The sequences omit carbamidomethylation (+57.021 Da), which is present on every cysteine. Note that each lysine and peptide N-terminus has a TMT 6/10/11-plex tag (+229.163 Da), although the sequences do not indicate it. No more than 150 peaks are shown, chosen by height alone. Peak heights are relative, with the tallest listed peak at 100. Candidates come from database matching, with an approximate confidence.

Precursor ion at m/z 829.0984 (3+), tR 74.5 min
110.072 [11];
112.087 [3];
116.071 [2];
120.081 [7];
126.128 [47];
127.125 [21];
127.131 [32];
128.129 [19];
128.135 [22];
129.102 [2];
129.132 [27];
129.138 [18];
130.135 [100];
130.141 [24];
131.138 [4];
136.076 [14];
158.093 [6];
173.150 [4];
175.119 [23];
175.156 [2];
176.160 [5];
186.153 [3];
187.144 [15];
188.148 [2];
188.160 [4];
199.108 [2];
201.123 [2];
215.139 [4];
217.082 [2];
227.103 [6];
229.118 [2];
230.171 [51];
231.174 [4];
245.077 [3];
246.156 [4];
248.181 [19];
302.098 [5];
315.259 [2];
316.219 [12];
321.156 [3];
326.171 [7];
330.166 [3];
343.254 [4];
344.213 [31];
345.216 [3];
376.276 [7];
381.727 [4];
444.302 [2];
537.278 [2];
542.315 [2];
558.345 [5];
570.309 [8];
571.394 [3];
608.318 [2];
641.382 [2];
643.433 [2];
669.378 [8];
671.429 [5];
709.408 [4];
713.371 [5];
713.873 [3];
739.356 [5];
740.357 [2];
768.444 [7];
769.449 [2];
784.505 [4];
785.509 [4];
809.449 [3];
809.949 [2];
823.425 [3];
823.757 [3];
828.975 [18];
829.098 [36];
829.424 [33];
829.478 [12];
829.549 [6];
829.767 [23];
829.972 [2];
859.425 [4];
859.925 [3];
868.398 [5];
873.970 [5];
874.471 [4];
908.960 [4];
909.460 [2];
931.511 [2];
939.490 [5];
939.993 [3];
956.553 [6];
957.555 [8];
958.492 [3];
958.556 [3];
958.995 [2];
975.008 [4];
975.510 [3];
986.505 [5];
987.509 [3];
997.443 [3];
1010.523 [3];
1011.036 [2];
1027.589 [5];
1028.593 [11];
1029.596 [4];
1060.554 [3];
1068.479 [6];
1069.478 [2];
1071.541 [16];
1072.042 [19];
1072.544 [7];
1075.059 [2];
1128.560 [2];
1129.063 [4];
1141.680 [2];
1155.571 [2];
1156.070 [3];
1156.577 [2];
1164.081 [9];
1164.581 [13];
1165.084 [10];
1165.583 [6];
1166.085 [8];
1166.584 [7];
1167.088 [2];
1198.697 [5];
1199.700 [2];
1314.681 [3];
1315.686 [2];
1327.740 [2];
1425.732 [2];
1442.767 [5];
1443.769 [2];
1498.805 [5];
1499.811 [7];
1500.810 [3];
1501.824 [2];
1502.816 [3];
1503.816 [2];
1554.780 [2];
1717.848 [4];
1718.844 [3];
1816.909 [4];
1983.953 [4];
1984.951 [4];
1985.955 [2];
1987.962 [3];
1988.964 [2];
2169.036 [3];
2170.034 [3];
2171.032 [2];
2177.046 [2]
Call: NPEVVYEKAEEMAAQYR
Confidence in the match: confident, 99%
Molecular formula: C104[13C]8H175N25[15N]2O34S; Matched intensity: 63%; Source protein: Small ribosomal subunit protein bS1 (rpsA, P46228); Residues: 277-293; Taxon: Synechococcus sp.; Observed mass: 2484.273 Da; Stretches of unproven order: P2-E3, Q15-Y16
Fragment ions: 175.119 -> y(1)+ | 537.278 -> y(4)+ | 608.318 -> y(5)+ | 739.356 -> y(6)+ | 868.398 -> y(7)+ | 997.443 -> y(8)+ | 1068.479 -> y(9)+ | 1425.732 -> y(10)+ | 713.371 -> y(10)++ | 1554.780 -> y(11)+ | 1717.848 -> y(12)+ | 859.425 -> y(12)++ | 1816.909 -> y(13)+ | 908.960 -> y(13)++ | 958.492 -> y(14)++ | 1071.541 -> y(16)++ | 344.213 -> b(1)+ | 570.309 -> b(3)+ | 669.378 -> b(4)+ | 768.444 -> b(5)+ | 931.511 -> b(6)+ | 1060.554 -> b(7)+ | 709.408 -> b(8)++ | 809.449 -> b(10)++ | 873.970 -> b(11)++ | 939.490 -> b(12)++ | 975.008 -> b(13)++ | 1010.523 -> b(14)++ | 158.093 -> y(1)-NH3+ | 321.156 -> y(2)-NH3+ | 316.219 -> a(1)+ | 542.315 -> a(3)+ | 641.382 -> a(4)+ | 823.425 -> prec-NH3+++ | 829.098 -> prec+++ | 199.108 -> PE-CO internal | 201.123 -> EV-CO internal | 227.103 -> PE internal | 229.118 -> EV internal | 326.171 -> PEV internal | 558.345 -> EKA internal | 112.087 -> imm R-NH3 | 136.076 -> imm Y | 230.171 -> whole tag | 126.128 -> reporter ion | 127.125 -> reporter ion | 127.131 -> reporter ion | 128.129 -> reporter ion | 128.135 -> reporter ion | 129.132 -> reporter ion | 129.138 -> reporter ion | 130.135 -> reporter ion | 130.141 -> reporter ion | 131.138 -> reporter ion | 231.174 -> whole tag M+1 | 345.216 -> b(1)+ M+1 | 713.873 -> y(10)++ M+1 | 740.357 -> y(6)+ M+1 | 769.449 -> b(5)+ M+1 | 809.949 -> b(10)++ M+1 | 823.757 -> prec-NH3+++ M+1 | 859.925 -> y(12)++ M+1 | 874.471 -> b(11)++ M+1 | 909.460 -> y(13)++ M+1 | 939.993 -> b(12)++ M+1 | 958.995 -> y(14)++ M+1 | 975.510 -> b(13)++ M+1 | 1069.478 -> y(9)+ M+1 | 1072.042 -> y(16)++ M+1 | 1072.544 -> y(16)++ M+2 | 1718.844 -> y(12)+ M+1

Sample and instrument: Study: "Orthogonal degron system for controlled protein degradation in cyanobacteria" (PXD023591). Derived from Synechococcus elongatus PCC 7942 = FACHB-805. Sample conditions: strain: PCC 7942; method: TMT labelling, nanoLC-MS/MS Q Exactive HF-X, HCD DDA; mixed conditions: uninduced, 2 h induced, 4 h induced degron system (3 replicates each). The sample was digested using trypsin.